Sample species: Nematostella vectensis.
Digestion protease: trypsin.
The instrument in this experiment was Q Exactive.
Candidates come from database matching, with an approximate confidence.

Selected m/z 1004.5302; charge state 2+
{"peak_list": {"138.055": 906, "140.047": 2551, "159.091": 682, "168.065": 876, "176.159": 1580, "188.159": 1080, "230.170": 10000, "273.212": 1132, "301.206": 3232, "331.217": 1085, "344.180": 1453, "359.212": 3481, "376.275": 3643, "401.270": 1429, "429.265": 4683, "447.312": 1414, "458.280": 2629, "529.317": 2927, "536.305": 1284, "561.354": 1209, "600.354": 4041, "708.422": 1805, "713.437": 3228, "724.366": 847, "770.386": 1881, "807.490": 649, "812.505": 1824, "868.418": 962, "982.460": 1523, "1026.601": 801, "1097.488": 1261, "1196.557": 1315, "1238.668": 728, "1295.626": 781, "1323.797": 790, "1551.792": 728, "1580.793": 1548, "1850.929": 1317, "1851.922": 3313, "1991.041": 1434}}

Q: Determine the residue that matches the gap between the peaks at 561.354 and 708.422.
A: A residue mass of 147.068, that of phenylalanine (F), matches the observed gap of 147.068.

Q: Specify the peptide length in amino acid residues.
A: 14 residues long.

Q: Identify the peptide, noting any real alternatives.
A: (tmt)-AQPEDSGTWVFNAK(tmt)
Confidence: 99%

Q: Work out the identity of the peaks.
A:
159.091,immonium W
230.170,cleaved tag
273.212,a1
301.206,b1
376.275,y1
401.270,a2
429.265,b2
447.312,y2
561.354,y3
708.422,y4
770.386,b5
807.490,y5
1238.668,y9

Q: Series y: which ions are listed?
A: y1, y2, y3, y4, y5 and y9.

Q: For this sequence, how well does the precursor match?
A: The m/z should be 1004.5306 in theory, so the error is -0.4 ppm.

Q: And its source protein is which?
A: Uncharacterized protein (NEMVEDRAFT_v1g213259, A7SJL2), residues 392 to 405.